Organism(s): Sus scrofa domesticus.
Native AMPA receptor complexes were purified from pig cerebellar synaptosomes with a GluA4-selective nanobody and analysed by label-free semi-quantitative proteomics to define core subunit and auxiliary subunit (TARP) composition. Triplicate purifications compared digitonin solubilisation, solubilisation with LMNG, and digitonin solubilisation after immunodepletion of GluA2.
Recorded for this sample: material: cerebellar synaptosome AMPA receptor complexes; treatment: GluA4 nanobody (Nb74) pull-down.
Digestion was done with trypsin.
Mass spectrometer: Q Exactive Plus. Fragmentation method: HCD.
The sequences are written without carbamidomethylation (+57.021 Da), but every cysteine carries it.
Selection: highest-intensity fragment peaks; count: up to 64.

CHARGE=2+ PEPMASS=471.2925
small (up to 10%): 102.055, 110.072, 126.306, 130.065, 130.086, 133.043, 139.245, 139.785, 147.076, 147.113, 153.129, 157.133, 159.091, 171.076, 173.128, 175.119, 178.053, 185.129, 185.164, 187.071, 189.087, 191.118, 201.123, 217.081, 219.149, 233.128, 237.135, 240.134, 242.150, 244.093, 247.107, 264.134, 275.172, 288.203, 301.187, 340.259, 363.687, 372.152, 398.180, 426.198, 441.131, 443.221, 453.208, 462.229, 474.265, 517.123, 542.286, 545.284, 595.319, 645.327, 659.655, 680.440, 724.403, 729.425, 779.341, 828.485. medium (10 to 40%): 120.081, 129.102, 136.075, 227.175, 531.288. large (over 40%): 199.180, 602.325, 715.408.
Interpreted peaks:
ion	m/z
y1 +R	175.119
y2 +L	288.203
y4 +AD	474.265
y5 +Q	602.325
y6 +I	715.408
y7 +L	828.485
b2 +LL	227.175
b3 +I	340.259
a2	199.180
int AD	187.071
int IQ	242.150
Candidates:
1) LLIQADLR | very strong, 98%
PTMs: none; Matched intensity: 54%; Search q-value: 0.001; From protein: E2 ubiquitin-conjugating enzyme (LOC102160336, A0A8D1JFU6); Protein positions: 77-84; Taxon: Sus scrofa